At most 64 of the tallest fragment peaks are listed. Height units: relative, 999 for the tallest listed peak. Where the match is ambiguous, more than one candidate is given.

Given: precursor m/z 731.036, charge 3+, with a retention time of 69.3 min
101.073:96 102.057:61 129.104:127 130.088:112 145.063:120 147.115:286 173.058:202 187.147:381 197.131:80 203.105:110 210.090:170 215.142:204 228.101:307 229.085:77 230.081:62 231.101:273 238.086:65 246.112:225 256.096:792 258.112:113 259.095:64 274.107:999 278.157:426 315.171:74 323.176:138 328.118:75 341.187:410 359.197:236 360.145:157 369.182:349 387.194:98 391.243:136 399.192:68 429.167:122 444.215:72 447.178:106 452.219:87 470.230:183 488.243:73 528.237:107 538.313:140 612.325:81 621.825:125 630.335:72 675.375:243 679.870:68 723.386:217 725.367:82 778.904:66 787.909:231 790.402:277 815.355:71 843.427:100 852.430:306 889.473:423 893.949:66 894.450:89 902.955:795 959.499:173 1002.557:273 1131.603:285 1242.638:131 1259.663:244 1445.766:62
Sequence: N(+0.98)GTLTEESVQEIVDHFIMK
Estimated confidence: 98%
PTMs: deamidation on N1
Molecular formula: C95H151N23O34S
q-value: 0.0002
Measured neutral mass: 2190.086 Da
Matched peaks: b3 (274.107) | y15²⁺ (902.955) | b3-H2O (256.096) | y2 (278.157) | y7 (889.473) | internal TL-CO (187.147) | b4-H2O (369.182) | y14²⁺ (852.430) | y1 (147.115) | y9 (1131.603) | y6 (790.402) | internal TE (231.101) | y8 (1002.557) | y10 (1259.663) | y5 (675.375) | a4 (359.197) | y13²⁺ (787.909) | a3 (246.112) | y12²⁺ (723.386) | internal TL (215.142) | b2 (173.058) | b5-H2O (470.230) | y16²⁺ (959.499) | internal TEE (360.145) | y4 (538.313) | y3 (391.243) | y10-NH3 (1242.638) | y1-H2O (129.104) | y10-NH3²⁺ (621.825) | a2 (145.063) | internal QE (258.112) | y1-NH3 (130.088) | internal TE-CO (203.105) | internal TEES (447.178) | y14-H2O²⁺ (843.427) | b4 (387.194) | imm Q (101.073) | y15-NH3²⁺ (894.450) | internal TL-H2O (197.131) | internal SVQ (315.171) | b5 (488.243) | internal ESVQ (444.215) | y10²⁺ (630.335) | b8-H2O (815.355) | y11²⁺ (679.870) | y15-H2O²⁺ (893.949) | y13-H2O²⁺ (778.904) | internal EE (259.095) | y12 (1445.766) | imm E (102.057)

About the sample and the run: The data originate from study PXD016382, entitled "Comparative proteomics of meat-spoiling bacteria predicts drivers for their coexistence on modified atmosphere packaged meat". Sample conditions: material: bacterial cells; medium: meat simulation medium; time: exponential growth phase. The digest was prepared with trypsin. Acquisition: HCD on Q Exactive HF-X.